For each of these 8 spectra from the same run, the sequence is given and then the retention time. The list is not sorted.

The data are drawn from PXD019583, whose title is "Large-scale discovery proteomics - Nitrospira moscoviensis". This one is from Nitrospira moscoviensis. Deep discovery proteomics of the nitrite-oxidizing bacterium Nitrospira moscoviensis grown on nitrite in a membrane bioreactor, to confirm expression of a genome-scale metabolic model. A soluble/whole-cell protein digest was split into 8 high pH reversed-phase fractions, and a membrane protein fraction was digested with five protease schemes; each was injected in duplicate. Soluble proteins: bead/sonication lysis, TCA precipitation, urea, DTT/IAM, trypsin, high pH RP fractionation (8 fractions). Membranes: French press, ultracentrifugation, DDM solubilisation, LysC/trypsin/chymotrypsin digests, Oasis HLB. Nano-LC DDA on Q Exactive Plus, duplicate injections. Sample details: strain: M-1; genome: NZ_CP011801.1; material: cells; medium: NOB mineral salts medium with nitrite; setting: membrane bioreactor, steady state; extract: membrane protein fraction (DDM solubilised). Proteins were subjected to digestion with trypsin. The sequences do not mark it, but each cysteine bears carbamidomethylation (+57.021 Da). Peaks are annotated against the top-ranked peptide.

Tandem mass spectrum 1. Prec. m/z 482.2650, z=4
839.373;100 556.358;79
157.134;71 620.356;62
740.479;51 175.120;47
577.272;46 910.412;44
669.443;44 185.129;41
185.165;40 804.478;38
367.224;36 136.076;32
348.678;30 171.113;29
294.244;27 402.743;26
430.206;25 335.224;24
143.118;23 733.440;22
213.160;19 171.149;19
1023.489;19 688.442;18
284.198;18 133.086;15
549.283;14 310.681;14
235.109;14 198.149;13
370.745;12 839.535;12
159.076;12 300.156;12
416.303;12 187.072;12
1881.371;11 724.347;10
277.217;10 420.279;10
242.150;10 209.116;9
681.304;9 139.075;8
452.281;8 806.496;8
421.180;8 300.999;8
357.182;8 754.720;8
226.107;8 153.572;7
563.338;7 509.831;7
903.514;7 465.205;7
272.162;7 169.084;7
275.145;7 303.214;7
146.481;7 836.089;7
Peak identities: 175.12 [y1]; 303.21 [y2]; 416.30 [y3]; 563.34 [y4]; 620.36 [y5]; 310.68 [y5++]; 733.44 [y6]; 367.22 [y6++]; 804.48 [y7]; 402.74 [y7++]; 452.28 [y8++]; 159.08 [b2]; 430.21 [b4]; 577.27 [b5]; 724.35 [b6]; 839.37 [b7]; 910.41 [b8]; 1023.49 [b9]; 556.36 [y5-CH4SO]; 669.44 [y6-CH4SO]; 335.22 [y6-CH4SO++]; 740.48 [y7-CH4SO]; 370.75 [y7-CH4SO++]; 420.28 [y8-CH4SO++]; 549.28 [a5]; 242.15 [int ALG]; 284.20 [int ALV]; 300.16 [int DAL]
Assignment: SARDFFDALVALGM[Oxidation]LKR (99%)
RT: 38.2 min

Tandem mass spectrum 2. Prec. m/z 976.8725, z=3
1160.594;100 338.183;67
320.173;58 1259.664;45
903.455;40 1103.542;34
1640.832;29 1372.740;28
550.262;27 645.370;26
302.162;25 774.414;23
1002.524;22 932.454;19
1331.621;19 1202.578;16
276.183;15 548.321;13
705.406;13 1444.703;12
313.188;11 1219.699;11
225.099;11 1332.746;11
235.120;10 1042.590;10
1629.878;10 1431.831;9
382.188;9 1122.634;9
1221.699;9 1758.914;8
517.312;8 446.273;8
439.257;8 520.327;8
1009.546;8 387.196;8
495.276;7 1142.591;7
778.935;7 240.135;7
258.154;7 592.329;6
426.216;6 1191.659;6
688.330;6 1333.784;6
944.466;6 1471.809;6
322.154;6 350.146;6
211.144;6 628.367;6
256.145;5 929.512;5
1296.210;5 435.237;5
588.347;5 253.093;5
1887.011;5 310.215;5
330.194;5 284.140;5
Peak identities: 446.27 [y4]; 517.31 [y5]; 588.35 [y6]; 774.41 [y8]; 903.46 [y9]; 1002.52 [y10]; 1160.59 [y12]; 1259.66 [y13]; 1372.74 [y14]; 1471.81 [y15]; 1629.88 [y17]; 1758.91 [y18]; 1887.01 [y19]; 1296.21 [y25++]; 338.18 [b3]; 435.24 [b4]; 548.32 [b5]; 645.37 [b6]; 929.51 [b8]; 1042.59 [b9]; 778.94 [b14++]; 1142.59 [y12-H2O]; 320.17 [b3-H2O]; 520.33 [a5]; 211.14 [int PL]; 225.10 [int SH]; 235.12 [int HP]; 322.15 [int SHP]; 382.19 [int PFH]; 495.28 [int LPFH]; 592.33 [int PLPFH]; 705.41 [int PLPFHL]
Assignment: ISHPLPFHLKEGTVLVGTVEEGAAGTLR (99%)
RT: 31.5 min

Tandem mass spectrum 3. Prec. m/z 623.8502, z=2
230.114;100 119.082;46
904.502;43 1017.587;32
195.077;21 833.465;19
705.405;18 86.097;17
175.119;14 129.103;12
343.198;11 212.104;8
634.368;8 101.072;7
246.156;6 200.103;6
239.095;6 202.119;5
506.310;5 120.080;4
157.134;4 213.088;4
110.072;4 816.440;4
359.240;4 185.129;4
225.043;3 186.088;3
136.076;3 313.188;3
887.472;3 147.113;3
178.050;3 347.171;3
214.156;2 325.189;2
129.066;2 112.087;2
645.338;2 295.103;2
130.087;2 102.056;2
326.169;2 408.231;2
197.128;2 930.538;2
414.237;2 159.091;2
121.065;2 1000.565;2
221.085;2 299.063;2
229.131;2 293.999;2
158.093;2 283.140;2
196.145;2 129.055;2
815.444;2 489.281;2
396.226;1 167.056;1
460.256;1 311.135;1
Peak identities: 175.12 [y1]; 246.16 [y2]; 359.24 [y3]; 506.31 [y4]; 634.37 [y5]; 705.41 [y6]; 833.47 [y7]; 904.50 [y8]; 1017.59 [y9]; 230.11 [b2]; 343.20 [b3]; 414.24 [b4]; 158.09 [y1-NH3]; 229.13 [y2-NH3]; 489.28 [y4-NH3]; 816.44 [y7-NH3]; 887.47 [y8-NH3]; 1000.57 [y9-NH3]; 212.10 [b2-H2O]; 213.09 [b2-NH3]; 325.19 [b3-H2O]; 326.17 [b3-NH3]; 396.23 [b4-H2O]; 202.12 [a2]; 157.13 [int IA-CO]; 185.13 [int IA]; 200.10 [int AQ]; 313.19 [int QIA]; 347.17 [int AQF]; 460.26 [int AQFL]; 86.10 [L/I immonium]; 101.07 [Q immonium]; 112.09 [R-NH3 immonium]; 120.08 [F immonium]
Assignment: TQIAQAQFLAR (99%)
RT: 20.4 min

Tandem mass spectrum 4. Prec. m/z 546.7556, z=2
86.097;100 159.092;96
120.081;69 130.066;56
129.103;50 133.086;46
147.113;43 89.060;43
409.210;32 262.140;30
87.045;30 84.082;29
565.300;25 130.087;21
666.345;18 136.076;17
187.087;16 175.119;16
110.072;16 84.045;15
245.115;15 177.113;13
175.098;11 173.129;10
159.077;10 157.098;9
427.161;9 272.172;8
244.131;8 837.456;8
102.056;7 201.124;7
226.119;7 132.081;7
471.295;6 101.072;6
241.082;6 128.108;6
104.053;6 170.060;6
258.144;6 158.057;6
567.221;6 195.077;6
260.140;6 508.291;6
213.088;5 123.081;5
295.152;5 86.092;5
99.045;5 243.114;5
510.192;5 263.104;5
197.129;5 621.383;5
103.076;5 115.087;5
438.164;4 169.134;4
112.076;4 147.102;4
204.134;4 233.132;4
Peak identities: 147.11 [y1]; 262.14 [y2]; 409.21 [y3]; 565.30 [y5]; 666.35 [y6]; 241.08 [b2]; 427.16 [b3]; 129.10 [y1-H2O]; 130.09 [y1-NH3]; 244.13 [y2-H2O]; 245.12 [y2-NH3]; 567.22 [b5-H2O]; 84.05 [a1]; 213.09 [a2]; 258.14 [int TGV]; 84.08 [K-NH3 immonium]; 101.07 [Q immonium]; 102.06 [E immonium]; 120.08 [F immonium]; 159.09 [W immonium]
Assignment: [Gln->pyro-Glu]-QEWTGVFDK (99%)
RT: 32.8 min

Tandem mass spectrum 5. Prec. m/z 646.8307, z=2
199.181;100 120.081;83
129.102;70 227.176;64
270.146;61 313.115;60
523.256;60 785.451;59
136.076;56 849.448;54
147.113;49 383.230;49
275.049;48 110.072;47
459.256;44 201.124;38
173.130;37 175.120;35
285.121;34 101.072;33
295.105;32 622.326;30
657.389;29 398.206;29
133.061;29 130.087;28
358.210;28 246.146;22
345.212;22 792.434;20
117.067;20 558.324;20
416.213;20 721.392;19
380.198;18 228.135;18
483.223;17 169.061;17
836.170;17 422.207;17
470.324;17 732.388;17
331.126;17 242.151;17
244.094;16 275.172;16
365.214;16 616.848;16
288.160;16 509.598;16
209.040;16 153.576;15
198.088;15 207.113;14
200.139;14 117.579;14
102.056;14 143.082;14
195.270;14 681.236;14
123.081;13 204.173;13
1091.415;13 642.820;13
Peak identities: 147.11 [y1]; 275.17 [y2]; 422.21 [y3]; 523.26 [y4]; 622.33 [y5]; 721.39 [y6]; 792.43 [y7]; 849.45 [y8]; 244.09 [b3]; 331.13 [b4]; 129.10 [y1-H2O]; 130.09 [y1-NH3]; 358.21 [y3-CH4SO]; 459.26 [y4-CH4SO]; 558.32 [y5-CH4SO]; 785.45 [y8-CH4SO]; 169.06 [b2-H2O]; 313.12 [b4-H2O]; 483.22 [b6-H2O]; 102.06 [a1]; 228.14 [int GAV]; 242.15 [int IGA]; 101.07 [Q immonium]
Assignment: EGGSIGAVVTM[Oxidation]QK (99%)
RT: 15.4 min

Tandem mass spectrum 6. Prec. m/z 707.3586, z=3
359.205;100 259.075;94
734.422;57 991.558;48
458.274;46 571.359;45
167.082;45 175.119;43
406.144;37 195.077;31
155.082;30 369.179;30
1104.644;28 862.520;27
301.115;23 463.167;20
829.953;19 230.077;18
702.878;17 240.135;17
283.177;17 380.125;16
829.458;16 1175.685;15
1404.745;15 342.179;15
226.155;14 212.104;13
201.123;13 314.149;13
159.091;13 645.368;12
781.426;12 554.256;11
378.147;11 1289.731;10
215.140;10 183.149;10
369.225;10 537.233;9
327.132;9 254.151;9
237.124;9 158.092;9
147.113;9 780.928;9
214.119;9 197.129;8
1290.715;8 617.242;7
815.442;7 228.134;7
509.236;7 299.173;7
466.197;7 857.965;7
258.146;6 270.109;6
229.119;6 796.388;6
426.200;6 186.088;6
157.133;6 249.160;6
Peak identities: 175.12 [y1]; 359.21 [y3]; 458.27 [y4]; 571.36 [y5]; 734.42 [y6]; 862.52 [y7]; 991.56 [y8]; 1104.64 [y9]; 1175.69 [y10]; 1289.73 [y11]; 645.37 [y11++]; 1404.75 [y12]; 702.88 [y12++]; 780.93 [y14++]; 829.46 [y15++]; 857.97 [y16++]; 259.08 [b2]; 406.14 [b3]; 463.17 [b4]; 617.24 [b6]; 158.09 [y1-NH3]; 342.18 [y3-NH3]; 195.08 [b2-CH4SO]; 378.15 [a3]; 155.08 [int GP]; 186.09 [int NA]; 197.13 [int VP]; 212.10 [int GPG]; 230.08 [int DN]; 240.14 [int EK-H2O]; 254.15 [int PGV]; 258.15 [int EK]; 299.17 [int NAI]; 301.12 [int DNA]; 369.18 [int PGVD]; 554.26 [int PGVDNA]; 781.43 [y14++ isotope]; 829.95 [y15++ isotope]
Assignment: [Gln->pyro-Glu]-QM[Oxidation]FGPGVDNAIEKYLVPSR (99%)
RT: 37.9 min

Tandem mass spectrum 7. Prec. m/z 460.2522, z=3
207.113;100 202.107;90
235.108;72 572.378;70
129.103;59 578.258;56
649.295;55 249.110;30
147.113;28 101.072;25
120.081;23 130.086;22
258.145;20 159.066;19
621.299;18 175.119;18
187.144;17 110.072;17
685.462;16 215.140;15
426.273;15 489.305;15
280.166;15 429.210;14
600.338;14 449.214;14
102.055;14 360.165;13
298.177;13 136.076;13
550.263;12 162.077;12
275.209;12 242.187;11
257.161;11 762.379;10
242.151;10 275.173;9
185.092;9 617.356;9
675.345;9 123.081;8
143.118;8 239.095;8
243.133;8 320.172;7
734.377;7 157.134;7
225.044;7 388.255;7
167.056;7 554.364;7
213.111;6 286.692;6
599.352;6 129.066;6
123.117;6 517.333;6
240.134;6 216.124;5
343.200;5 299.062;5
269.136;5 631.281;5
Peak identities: 147.11 [y1]; 275.17 [y2]; 388.26 [y3]; 489.31 [y4]; 617.36 [y5]; 320.17 [b2]; 449.21 [b3]; 578.26 [b4]; 649.30 [b5]; 762.38 [b6]; 129.10 [y1-H2O]; 130.09 [y1-NH3]; 257.16 [y2-H2O]; 258.15 [y2-NH3]; 599.35 [y5-H2O]; 600.34 [y5-NH3]; 631.28 [b5-H2O]; 550.26 [a4]; 621.30 [a5]; 343.20 [int LQT]; 101.07 [Q immonium]; 102.06 [E immonium]; 136.08 [Y immonium]
Assignment: RYEEALQTLQK (99%)
RT: 16.1 min

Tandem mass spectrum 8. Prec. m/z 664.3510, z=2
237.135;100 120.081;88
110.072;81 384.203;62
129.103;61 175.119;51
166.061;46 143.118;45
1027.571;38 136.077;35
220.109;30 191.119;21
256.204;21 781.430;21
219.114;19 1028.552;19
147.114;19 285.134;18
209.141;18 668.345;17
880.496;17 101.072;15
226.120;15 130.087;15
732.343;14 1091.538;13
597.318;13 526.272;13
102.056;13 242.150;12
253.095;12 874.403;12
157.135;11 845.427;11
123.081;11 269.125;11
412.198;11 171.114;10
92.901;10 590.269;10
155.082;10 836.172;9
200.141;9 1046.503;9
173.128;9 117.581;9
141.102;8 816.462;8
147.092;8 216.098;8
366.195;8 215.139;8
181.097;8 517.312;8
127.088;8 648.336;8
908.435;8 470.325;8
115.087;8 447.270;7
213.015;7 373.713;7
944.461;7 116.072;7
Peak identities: 175.12 [y1]; 590.27 [y5]; 732.34 [y7]; 845.43 [y8]; 237.14 [b2]; 384.20 [b3]; 526.27 [y5-CH4SO]; 668.35 [y7-CH4SO]; 781.43 [y8-CH4SO]; 880.50 [y9-CH4SO]; 1027.57 [y10-CH4SO]; 366.20 [b3-H2O]; 209.14 [a2]; 226.12 [int APG]; 110.07 [H immonium]; 120.08 [F immonium]
Assignment: VHFVLAAPGM[Oxidation]NR (99%)
RT: 18.1 min